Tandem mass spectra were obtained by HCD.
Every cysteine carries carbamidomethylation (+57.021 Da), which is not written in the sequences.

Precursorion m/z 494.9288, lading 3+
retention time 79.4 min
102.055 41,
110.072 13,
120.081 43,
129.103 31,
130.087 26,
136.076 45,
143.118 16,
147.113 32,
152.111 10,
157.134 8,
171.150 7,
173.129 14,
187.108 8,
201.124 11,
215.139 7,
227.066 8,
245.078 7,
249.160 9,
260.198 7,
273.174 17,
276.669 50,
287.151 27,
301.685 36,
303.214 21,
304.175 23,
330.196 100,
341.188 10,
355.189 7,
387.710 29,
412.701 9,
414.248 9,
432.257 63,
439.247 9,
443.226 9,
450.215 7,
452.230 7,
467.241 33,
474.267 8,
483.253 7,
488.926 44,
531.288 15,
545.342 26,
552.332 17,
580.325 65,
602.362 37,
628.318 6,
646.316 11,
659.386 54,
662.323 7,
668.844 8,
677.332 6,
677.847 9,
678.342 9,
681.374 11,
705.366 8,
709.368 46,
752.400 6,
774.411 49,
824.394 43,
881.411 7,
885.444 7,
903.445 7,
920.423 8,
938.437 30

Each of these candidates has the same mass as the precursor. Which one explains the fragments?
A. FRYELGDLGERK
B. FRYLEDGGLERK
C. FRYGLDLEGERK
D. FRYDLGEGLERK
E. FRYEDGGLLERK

Answer: B

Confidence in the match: 99%
Fragment annotation:
102.06,imm. E
120.08,imm. F
129.10,y1-H2O
130.09,y1-NH3
136.08,imm. Y
147.11,y1
152.11,y2++
227.07,internal ED-H2O
245.08,internal ED
273.17,y4++
287.15,b2-NH3
301.69,y5++
303.21,y2
304.18,b2
330.20,y6++
355.19,b5++
387.71,y7++
412.70,b6++
414.25,y3-H2O
432.26,y3
439.25,a3
443.23,y8-H2O++
450.22,b3-NH3
452.23,y8++
467.24,b3
488.93,p-H2O+++
545.34,y4
552.33,a4
580.33,b4
602.36,y5
659.39,y6
681.37,a5
709.37,b5
774.41,y7
824.39,b6
881.41,b7
885.44,y8-H2O
920.42,b8-H2O
938.44,b8